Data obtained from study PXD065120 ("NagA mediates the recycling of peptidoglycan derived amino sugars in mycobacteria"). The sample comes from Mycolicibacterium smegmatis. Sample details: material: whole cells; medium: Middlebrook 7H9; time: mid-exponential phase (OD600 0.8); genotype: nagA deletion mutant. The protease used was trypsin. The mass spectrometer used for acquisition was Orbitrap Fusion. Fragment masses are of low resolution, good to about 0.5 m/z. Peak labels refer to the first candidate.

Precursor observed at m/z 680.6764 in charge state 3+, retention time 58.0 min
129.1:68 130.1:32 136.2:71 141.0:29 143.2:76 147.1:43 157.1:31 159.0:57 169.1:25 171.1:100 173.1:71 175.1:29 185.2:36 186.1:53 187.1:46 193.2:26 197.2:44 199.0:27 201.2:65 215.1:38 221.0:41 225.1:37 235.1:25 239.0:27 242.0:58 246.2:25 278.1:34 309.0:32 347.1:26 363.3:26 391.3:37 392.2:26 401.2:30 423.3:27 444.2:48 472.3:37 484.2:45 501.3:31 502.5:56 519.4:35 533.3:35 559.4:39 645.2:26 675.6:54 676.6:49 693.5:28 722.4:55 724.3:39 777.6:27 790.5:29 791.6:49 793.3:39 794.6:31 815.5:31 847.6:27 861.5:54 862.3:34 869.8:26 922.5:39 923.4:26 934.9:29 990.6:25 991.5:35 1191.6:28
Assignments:
175.1,y1
246.2,y2
173.1,y3++
444.2,y4
559.4,y5
722.4,y6
793.3,y7
922.5,y8
186.1,b2
169.1,b2-NH3
136.2,immonium Y
923.4,y8 13C
Peptide: ANPNAHIEIGTEAYDVVAR
Confidence: 99%
Other candidates: n/a
Mods: none; Formula: C88H138N26O30; Calculated mass: 2039.0072 Da; Precursor mass error: +0.1 ppm; Intensity explained: 21%; Cleavages seen: 9 of 18; Protein match: Hemerythrin HHE cation binding domain protein (MSMEI_2929, I7FKZ9); Species: Mycolicibacterium smegmatis; Neutral mass: 2039.007 Da; Order not fixed by the main ion series: A1-N2, P3-T11